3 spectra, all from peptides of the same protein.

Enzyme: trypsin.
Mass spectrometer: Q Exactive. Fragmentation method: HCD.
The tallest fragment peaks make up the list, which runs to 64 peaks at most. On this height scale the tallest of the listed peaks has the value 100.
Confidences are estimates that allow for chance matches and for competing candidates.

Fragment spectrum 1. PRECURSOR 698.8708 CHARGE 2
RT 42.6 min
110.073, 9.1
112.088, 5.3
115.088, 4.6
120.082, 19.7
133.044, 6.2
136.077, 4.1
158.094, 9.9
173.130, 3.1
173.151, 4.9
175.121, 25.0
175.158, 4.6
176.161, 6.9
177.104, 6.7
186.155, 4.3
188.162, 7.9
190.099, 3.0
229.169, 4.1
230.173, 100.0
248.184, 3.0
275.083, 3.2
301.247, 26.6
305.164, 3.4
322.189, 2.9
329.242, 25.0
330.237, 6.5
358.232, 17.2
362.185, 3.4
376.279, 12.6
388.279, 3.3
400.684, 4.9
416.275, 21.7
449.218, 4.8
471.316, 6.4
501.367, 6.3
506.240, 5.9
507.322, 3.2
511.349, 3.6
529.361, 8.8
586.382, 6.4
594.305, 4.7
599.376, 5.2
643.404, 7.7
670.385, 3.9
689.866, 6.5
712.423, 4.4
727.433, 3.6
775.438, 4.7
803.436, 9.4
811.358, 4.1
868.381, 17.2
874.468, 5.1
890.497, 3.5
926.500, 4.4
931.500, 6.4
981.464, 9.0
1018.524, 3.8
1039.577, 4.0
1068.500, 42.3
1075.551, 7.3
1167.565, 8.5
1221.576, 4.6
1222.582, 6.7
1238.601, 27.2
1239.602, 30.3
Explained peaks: y1 175.12; y2 322.19; y6 594.31; y8 811.36; y9 868.38; y10 981.46; y11 1068.50; b1 329.24; b2 416.28; b3 529.36; b4 586.38; b5 643.40; b6 803.44; b7 874.47; b8 931.50; b9 1018.52; b10 1075.55; y1-17 158.09; y2-17 305.16; y3-17 362.19; y4-17 449.22; y5-17 506.24; b3-18 511.35; a1 301.25; a2 388.28; a3 501.37; a6 775.44; prec-18^2 689.87; int(GGC[Carbamidomethyl]) 275.08; Imm-R-17 112.09; Imm-F 120.08; Imm-C(cam) 133.04; cleaved tag 230.17
Top hit: [TMT6plex]-VSIGGC[Carbamidomethyl]AGSGFR
How sure: confident, 99%

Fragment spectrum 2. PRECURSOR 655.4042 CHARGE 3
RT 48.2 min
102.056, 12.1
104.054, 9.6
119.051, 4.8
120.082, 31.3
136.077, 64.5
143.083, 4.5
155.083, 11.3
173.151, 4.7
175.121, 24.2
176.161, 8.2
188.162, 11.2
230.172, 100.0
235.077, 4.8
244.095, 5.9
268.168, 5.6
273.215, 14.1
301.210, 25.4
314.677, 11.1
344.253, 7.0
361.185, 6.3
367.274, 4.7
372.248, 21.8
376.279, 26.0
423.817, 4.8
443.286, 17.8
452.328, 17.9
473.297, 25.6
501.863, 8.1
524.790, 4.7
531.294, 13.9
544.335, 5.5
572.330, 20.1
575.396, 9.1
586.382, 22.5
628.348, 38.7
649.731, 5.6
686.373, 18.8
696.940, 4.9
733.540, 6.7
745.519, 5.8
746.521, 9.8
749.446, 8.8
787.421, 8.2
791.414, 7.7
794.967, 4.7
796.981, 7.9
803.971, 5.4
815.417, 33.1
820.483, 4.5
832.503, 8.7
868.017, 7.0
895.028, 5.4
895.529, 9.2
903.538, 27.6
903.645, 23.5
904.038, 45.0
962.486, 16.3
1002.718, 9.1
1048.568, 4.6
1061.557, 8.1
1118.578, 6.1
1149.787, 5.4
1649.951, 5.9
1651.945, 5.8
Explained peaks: y1 376.28; y2 733.54; y2^2 367.27; y3^2 423.82; y4 903.65; y4^2 452.33; y5 1002.72; y5^2 501.86; y6 1149.79; y6^2 575.40; y8^2 696.94; y10^2 796.98; y11^2 832.50; b1 301.21; b2 372.25; b3 443.29; b4 572.33; b5 686.37; b6 815.42; b7 962.49; b8 1061.56; b9 1118.58; b11^2 794.97; a1 273.22; a2 344.25; a4 544.34; a6 787.42; prec-17^3 649.73; Imm-E 102.06; Imm-F 120.08; cleaved tag 230.17
Top hit: [TMT6plex]-AAAENEFVGLK[TMT6plex]K[TMT6plex]
How sure: confident, 99%

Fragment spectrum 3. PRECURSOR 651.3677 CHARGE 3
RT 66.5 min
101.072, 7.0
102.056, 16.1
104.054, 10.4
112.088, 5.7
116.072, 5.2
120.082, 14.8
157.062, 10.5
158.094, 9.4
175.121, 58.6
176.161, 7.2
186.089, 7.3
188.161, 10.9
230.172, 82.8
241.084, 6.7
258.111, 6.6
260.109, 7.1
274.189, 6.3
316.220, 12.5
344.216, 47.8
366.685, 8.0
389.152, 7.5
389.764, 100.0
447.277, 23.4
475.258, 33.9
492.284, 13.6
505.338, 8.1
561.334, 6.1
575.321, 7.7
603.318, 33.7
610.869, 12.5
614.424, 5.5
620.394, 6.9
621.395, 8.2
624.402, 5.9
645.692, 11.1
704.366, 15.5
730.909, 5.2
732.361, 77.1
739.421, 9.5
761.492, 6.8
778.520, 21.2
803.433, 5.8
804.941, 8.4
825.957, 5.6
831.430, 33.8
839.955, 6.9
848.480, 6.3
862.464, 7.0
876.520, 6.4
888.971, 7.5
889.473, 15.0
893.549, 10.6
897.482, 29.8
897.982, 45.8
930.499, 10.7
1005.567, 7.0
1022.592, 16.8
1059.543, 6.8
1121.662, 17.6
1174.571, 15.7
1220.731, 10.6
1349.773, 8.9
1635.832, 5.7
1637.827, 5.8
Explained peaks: y1 175.12; y2 274.19; y4 778.52; y4^2 389.76; y5 893.55; y5^2 447.28; y6 1022.59; y7 1121.66; y7^2 561.33; y8 1220.73; y8^2 610.87; y9 1349.77; y10^2 739.42; y11^2 804.94; b1 344.22; b2 475.26; b3 603.32; b4 732.36; b5 831.43; b6 930.50; b7 1059.54; b8 1174.57; b10^2 839.96; y1-17 158.09; y3-17 614.42; y4-17 761.49; y5-17 876.52; y6-17 1005.57; y10-17^2 730.91; a1 316.22; a3 575.32; a4 704.37; a5 803.43; prec-17^3 645.69; int(QE) 258.11; int(MQ) 260.11; int(MQE) 389.15; int(FK[TMT6plex]) 505.34; Imm-Q 101.07; Imm-E 102.06; Imm-M 104.05; Imm-R-17 112.09; Imm-F 120.08; cleaved tag 230.17
Top hit: [TMT6plex]-NMQEVVEDFK[TMT6plex]VR
How sure: confident, 99%

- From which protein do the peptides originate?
  Keratin, type II cytoskeletal 75 (Krt75, Q8BGZ7, Mus musculus).

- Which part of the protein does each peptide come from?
  VSIGGCAGSGFR (71-82), NMQEVVEDFKVR (228-239), AAAENEFVGLKK (248-259).

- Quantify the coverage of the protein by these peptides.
  Residue count: 36 covered of 551 total (7%).